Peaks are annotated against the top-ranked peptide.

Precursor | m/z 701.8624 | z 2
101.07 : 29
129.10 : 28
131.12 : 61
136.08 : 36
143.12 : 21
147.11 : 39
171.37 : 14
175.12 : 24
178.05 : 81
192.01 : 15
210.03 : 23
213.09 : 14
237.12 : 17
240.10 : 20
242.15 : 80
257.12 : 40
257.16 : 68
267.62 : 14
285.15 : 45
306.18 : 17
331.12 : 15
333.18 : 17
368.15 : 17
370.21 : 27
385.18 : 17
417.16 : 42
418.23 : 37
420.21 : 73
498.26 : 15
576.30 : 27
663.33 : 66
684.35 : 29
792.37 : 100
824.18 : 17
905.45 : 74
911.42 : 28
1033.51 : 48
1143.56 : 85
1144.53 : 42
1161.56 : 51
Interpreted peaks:
mz,ion
147.11,y1 +K
333.18,y2 +E(+57.02)
420.21,y3 +S
576.30,y5 +GV
663.33,y6 +S
792.37,y7 +E
905.45,y8 +I
1033.51,y9 +Q
1161.56,y10 +Q
242.15,b2 +LQ
370.21,b3 +Q
498.26,b4 +Q
129.10,y1-H2O
1143.56,y10-H2O
1144.53,y10-NH3
257.12,int QQ
385.18,int QQQ
101.07,imm(Q)
Top candidate: LQQQIESGVSE(+57.02)K
Confidence in the match: fairly high, 90%
Formula: C58H99N17O23; Calculated monoisotopic mass: 1401.7100 Da; Precursor error: +0.2 ppm; Explained intensity: 57%; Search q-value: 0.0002; From protein: Uncharacterized conserved protein YbbC, DUF1343 family (SAMN05444388_102378, A0A1M5J472); Residues: 365-376; Protein's organism: Flavobacterium johnsoniae

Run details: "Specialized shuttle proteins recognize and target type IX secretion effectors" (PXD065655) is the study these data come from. The biological material was derived from Flavobacterium johnsoniae. The sample: strain: CJ1827 (streptomycin-resistant derivative of ATCC 17061); material: cell lysate; medium: Casitone Yeast Extract (CYE); extract: anti-GFP co-immunoprecipitation after DSSO cross-linking. The protease here was trypsin. The mass spectrometer used for acquisition was Q Exactive Plus. The software merged each recognised isotope cluster into one peak at charge 1.